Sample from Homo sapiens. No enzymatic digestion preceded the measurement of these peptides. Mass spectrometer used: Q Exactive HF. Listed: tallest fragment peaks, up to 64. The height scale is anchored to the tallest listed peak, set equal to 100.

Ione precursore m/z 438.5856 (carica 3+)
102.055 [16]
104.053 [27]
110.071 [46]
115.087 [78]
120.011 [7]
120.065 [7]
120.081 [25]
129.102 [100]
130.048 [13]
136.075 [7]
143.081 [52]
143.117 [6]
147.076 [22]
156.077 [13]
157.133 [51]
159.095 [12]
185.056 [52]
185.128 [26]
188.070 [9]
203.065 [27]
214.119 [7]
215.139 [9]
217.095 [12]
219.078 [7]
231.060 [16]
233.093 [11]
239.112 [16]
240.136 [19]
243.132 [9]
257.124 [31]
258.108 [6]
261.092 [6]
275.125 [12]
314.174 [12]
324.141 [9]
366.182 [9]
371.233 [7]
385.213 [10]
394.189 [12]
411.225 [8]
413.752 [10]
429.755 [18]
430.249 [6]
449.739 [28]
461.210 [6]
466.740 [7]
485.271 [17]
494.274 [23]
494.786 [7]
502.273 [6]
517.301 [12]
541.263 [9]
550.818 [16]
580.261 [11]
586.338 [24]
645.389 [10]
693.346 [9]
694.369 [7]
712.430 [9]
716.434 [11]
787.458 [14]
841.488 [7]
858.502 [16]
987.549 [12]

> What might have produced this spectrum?
AAAIEAAAKKLEQ [confident]

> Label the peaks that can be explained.
  102.055 immonium E
  115.087 a2
  130.048 y1-NH3
  143.081 b2
  147.076 y1
  214.119 b3
  258.108 y2-H2O
  429.755 y8^2+
  485.271 y9-H2O^2+
  494.274 y9^2+
  517.301 y4
  550.818 y10^2+
  586.338 y11^2+
  645.389 y5
  716.434 y6
  787.458 y7
  841.488 y8-NH3
  858.502 y8
  987.549 y9

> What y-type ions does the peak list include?
y1, y4, y5, y6, y7, y8, y9, y10 and y11.

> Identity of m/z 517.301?
At m/z 517.301: y4, corresponding to the last 4 residues (KLEQ), charge 1+.

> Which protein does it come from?
Talin-1 (TLN1, Q9Y490), residues 2313 to 2325.

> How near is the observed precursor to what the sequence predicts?
The error is -0.1 ppm, given a calculated m/z of 438.5856.